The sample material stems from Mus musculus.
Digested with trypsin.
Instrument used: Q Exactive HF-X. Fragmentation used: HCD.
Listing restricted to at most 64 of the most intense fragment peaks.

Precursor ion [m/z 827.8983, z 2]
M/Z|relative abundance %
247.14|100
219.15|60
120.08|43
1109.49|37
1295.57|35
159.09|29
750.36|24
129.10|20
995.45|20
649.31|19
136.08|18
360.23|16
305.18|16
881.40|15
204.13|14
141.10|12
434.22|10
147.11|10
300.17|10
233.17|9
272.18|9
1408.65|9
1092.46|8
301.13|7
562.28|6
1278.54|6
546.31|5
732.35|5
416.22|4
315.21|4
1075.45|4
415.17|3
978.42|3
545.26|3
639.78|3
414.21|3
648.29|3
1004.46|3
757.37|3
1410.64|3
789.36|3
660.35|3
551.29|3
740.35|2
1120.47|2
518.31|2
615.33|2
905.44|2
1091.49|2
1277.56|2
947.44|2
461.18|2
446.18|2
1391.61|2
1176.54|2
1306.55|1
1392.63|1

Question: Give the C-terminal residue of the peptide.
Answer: K, that is, lysine.

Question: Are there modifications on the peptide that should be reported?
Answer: No modification to report.

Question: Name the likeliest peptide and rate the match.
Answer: VFIWNNMTSQETGK, probability 0.99

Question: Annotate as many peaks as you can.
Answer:
- 147.11: y1
- 204.13: y2
- 305.18: y3
- 434.22: y4
- 562.28: y5
- 649.31: y6
- 750.36: y7
- 881.40: y8
- 995.45: y9
- 1109.49: y10
- 1295.57: y11
- 648.29: y11^2+
- 1408.65: y12
- 247.14: b2
- 360.23: b3
- 660.35: b5
- 905.44: b7
- 129.10: y1-18
- 545.26: y5-17
- 732.35: y7-18
- 978.42: y9-17
- 1091.49: y10-18
- 1092.46: y10-17
- 1277.56: y11-18
- 1278.54: y11-17
- 639.78: y11-17^2+
- 757.37: b6-17
- 219.15: a2
- 272.18: internal IW-28
- 300.17: internal IW
- 301.13: internal WN
- 414.21: internal IWN
- 415.17: internal WNN
- 461.18: internal NNMT
- 120.08: immonium F
- 159.09: immonium W

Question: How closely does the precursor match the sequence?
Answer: We calculate m/z 827.8983, so the error is 0.0 ppm.

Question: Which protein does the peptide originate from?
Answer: Zinc finger and BTB domain containing 10 (Zbtb10, E9Q8X5), residues 551 to 564.

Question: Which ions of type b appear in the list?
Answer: b2, b3, b5 and b7.

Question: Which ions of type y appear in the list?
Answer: y1, y2, y3, y4, y5, y6, y7, y8, y9, y10, y11 and y12.